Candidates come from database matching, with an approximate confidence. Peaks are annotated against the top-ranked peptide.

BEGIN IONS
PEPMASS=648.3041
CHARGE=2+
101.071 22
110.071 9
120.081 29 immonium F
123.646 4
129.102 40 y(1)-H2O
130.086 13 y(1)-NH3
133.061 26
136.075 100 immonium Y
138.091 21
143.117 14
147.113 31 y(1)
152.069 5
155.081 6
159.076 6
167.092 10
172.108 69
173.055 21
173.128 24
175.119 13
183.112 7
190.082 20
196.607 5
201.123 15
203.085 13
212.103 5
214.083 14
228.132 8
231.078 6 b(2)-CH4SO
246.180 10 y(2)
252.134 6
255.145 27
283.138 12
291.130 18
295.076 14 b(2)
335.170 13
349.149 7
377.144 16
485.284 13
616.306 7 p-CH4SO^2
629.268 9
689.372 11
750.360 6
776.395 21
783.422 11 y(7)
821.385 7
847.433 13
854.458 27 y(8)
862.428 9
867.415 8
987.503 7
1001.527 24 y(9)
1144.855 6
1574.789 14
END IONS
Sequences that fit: {"M[+15.9949]M[+15.9949]FASSTYVVK": 0.99}
PTMs: oxidation on M1 and oxidation on M2; Chemical formula: C57H90N12O18S2; Monoisotopic mass: 1294.5937 Da; Intensity explained: 36%; Bonds covered: 5 of 10; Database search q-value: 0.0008; Order not fixed by the main ion series: S5-V9

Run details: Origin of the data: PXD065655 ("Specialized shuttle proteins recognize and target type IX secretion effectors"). The sample was taken from Flavobacterium johnsoniae. Conditions of this sample: strain: CJ1827 (streptomycin-resistant derivative of ATCC 17061); material: cell lysate; medium: Casitone Yeast Extract (CYE); extract: anti-GFP co-immunoprecipitation after DSSO cross-linking. Digested with trypsin. Which instrument? Q Exactive Plus. The peak lists were processed by MaxQuant, which moves fragments of known charge to their 1+ m/z.